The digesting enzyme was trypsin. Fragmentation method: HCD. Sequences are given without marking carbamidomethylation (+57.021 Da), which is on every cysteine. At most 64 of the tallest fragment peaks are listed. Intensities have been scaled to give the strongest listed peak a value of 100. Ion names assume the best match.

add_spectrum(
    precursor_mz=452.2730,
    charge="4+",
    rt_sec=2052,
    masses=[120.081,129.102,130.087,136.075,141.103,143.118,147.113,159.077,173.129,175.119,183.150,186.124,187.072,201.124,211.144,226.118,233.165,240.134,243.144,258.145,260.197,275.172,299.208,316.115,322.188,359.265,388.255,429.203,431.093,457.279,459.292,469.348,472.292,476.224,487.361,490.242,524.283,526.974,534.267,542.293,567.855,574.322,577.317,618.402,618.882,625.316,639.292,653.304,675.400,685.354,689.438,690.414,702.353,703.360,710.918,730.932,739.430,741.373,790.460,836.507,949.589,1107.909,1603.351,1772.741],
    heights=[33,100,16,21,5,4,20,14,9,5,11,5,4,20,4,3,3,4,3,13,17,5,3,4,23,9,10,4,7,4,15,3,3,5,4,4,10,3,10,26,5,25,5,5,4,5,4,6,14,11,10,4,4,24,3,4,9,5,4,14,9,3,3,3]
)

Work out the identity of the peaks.
* 120.08 = immonium F
* 129.10 = y1-H2O
* 130.09 = y1-NH3
* 147.11 = y1
* 211.14 = b2-NH3
* 240.13 = int(VTG-H2O)
* 258.15 = int(VTG)
* 260.20 = y2
* 299.21 = int(GKI)
* 359.27 = y3
* 457.28 = b5
* 469.35 = y4-H2O
* 487.36 = y4
* 526.97 = y15^3
* 567.86 = y10^2
* 618.40 = y5
* 675.40 = y12^2
* 689.44 = y6
* 710.92 = y13^2
* 739.43 = y14^2
* 836.51 = y7
* 949.59 = y8

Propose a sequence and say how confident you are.
1. KVTGANTGKIFAMKVLK, probability 0.99